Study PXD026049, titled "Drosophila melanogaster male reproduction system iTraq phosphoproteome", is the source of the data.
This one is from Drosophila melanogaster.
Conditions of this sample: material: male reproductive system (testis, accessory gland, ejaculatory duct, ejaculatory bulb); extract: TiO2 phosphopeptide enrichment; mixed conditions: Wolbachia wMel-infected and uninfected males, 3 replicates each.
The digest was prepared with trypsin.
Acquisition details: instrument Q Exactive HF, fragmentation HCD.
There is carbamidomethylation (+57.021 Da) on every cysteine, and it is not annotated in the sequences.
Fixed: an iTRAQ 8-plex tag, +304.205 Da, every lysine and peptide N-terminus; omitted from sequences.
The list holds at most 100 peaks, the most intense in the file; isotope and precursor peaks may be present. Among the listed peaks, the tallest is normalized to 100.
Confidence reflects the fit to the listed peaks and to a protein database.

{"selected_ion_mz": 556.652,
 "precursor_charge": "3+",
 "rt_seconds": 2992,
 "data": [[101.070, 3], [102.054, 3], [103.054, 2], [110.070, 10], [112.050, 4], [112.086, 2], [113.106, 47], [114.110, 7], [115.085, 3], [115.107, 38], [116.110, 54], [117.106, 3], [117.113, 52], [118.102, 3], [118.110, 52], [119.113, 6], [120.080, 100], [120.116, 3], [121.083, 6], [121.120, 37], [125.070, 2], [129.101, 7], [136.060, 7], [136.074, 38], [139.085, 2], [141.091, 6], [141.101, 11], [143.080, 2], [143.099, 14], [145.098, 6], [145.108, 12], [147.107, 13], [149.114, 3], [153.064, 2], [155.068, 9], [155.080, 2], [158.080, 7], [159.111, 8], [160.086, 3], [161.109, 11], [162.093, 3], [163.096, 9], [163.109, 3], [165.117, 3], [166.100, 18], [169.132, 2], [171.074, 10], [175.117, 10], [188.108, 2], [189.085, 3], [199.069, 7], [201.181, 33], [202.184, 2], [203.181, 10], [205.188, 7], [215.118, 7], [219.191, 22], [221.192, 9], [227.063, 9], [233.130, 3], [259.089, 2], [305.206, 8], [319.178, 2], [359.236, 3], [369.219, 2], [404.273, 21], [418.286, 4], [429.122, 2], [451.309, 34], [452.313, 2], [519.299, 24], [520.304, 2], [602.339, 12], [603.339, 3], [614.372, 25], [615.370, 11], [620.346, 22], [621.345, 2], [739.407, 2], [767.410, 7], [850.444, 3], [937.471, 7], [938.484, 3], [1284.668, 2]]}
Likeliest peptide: VDTFTSVYK
Confidence in the match: 0.99
PTMs: only the fixed ones | Formula: C63[13C]14H122N16[15N]2O22 | Intensity explained: 54% | Bonds covered: 6 of 8 | Organism: Drosophila melanogaster
Ions assigned:
113.106	reporter
114.110	reporter
115.107	reporter
116.110	reporter
117.106	reporter
117.113	reporter
118.102	reporter
118.110	reporter
119.113	reporter
120.116	reporter
121.120	reporter
136.074	immonium Y
305.206	intact tag
404.273	b1
451.309	y1
452.313	y1 M+1
519.299	b2
520.304	b2 M+1
602.339	b3-H2O
603.339	b3-H2O M+1
614.372	y2
615.370	y2 M+1
620.346	b3
621.345	b3 M+1
767.410	b4
850.444	b5-H2O
937.471	b6-H2O